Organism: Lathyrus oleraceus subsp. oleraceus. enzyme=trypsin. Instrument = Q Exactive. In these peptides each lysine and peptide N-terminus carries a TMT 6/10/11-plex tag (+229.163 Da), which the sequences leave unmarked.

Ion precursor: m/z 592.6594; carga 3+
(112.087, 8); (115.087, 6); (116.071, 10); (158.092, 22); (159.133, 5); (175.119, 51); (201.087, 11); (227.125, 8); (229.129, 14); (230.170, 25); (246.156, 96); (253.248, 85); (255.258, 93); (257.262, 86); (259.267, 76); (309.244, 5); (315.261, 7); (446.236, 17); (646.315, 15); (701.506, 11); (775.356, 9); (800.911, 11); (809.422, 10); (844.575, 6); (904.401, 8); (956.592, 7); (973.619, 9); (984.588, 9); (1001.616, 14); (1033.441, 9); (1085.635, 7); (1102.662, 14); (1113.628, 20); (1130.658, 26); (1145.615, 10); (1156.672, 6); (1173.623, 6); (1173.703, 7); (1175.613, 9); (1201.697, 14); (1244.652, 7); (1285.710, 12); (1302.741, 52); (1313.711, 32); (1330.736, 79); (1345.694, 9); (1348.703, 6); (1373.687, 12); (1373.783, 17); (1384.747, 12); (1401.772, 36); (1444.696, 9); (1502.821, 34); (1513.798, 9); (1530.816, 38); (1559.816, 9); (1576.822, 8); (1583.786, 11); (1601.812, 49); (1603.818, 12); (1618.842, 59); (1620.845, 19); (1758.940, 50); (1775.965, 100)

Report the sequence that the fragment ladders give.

Precursor neutral mass is 1774.956 Da (m/z 592.6594, charge state 3+).

The y ladder begins at 19.018 (water plus a proton) and is read from the C-terminus:
y1 175.119: +156.101 = R
y2 246.156: +71.037 = A
y4 446.236: +200.080 = maybe A + E, or C + P; order not shown
y6 646.315: +200.079 = maybe A + E, or C + P; order not shown
y7 775.356: +129.041 = E
y8 904.401: +129.045 = E
y9 1033.441: +129.040 = E
MH+ exceeds the last y ion by 742.52, corresponding to maybe K(+229.16) + R, after taking off the terminal +229.16; order not shown

We read the b series from the N-terminus, starting from a proton (1.007):
b? 1001.616: +1000.609 = an open gap
b? 1130.658: +129.042 = E
b? 1201.697: +71.039 = A
b? 1330.736: +129.039 = E
b? 1401.772: +71.036 = A
b? 1530.816: +129.044 = E
Subtracting water and the last b ion from MH+: 227.14 = maybe A + R, or L/I + N, or Q + V; order not shown

What the steps support is {742.52}EEEAEAEAR; they leave the rest open.

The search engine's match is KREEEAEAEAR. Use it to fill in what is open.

The gap of 742.52 is (+229.16)-K(+229.16)R, calculated 742.522.
Total: 1774.958 Da calculated, 1774.956 Da from the precursor.

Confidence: almost certain
Ion assignments: 175.119 -> y1; 246.156 -> y2; 446.236 -> y4; 646.315 -> y6; 775.356 -> y7; 904.401 -> y8; 1033.441 -> y9; 1001.616 -> b4; 1130.658 -> b5; 1201.697 -> b6; 1330.736 -> b7; 1401.772 -> b8; 1530.816 -> b9; 158.092 -> y1-NH3; 229.129 -> y2-NH3; 984.588 -> b4-NH3; 1113.628 -> b5-NH3; 1313.711 -> b7-NH3; 1384.747 -> b8-NH3; 1513.798 -> b9-NH3; 844.575 -> a3; 973.619 -> a4; 1102.662 -> a5; 1173.703 -> a6; 1302.741 -> a7; 1373.783 -> a8; 1502.821 -> a9; 1775.965 -> parent; 112.087 -> R-NH3 immonium; 230.170 -> whole tag